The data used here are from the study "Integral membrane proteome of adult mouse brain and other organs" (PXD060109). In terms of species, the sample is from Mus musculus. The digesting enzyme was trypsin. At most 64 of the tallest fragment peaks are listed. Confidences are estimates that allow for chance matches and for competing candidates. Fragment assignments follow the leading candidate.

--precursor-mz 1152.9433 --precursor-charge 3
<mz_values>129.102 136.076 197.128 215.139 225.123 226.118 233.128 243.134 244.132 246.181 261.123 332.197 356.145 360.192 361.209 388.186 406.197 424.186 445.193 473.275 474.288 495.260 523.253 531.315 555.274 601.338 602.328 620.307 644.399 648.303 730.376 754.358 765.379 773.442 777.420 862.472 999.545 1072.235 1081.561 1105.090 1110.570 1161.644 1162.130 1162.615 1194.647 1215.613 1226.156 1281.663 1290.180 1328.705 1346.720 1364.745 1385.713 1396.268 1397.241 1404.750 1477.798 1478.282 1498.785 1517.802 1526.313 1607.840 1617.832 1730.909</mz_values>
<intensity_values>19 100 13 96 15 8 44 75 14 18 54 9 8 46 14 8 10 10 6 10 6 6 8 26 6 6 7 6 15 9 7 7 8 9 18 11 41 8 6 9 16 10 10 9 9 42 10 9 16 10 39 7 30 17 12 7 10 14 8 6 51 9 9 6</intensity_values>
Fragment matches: 136.076 (immonium Y), 215.139 (a2), 243.134 (b2), 261.123 (YP internal), 1526.313 (y27^2+), 360.192 (PYV internal), 233.128 (YP-28 internal), 1215.613 (y11), 999.545 (y9), 1346.720 (y24^2+), 1385.713 (y13), 531.315 (y5), 246.181 (y2), 1396.268 (y25^2+), 1290.180 (y23^2+), 1110.570 (y10-18), 225.123 (b2-18), 644.399 (y6), 361.209 (y3), 473.275 (PYVI internal), 406.197 (b3), 1226.156 (y22^2+), 1161.644 (y21^2+), 424.186 (YPY internal), 1477.798 (y26^2+), 1328.705 (y12), 648.303 (b5-18), 1281.663 (y23-17^2+), 1105.090 (y20^2+), 1607.840 (y28^2+), 773.442 (y7), 765.379 (b6), 1498.785 (y14), 1072.235 (y28^3+), 523.253 (YPYV internal), 356.145 (T(+27.99)PE internal), 388.186 (b3-18), 1404.750 (b11), 730.376 (PYVIQE internal), 474.288 (y4), 1517.802 (y27-17^2+), 555.274 (PTLNE internal), 601.338 (PYVIQ internal)
Ranked matches:
1. EIYPYVIQELRPTLNELGIST(+27.99)PEELGLDKV - 65%
2. EIYPYVIQELRPTLNELGIS(+27.99)TPEELGLDKV - 25%
Same sequence; the site is what is uncertain.
Taxon: Mus musculus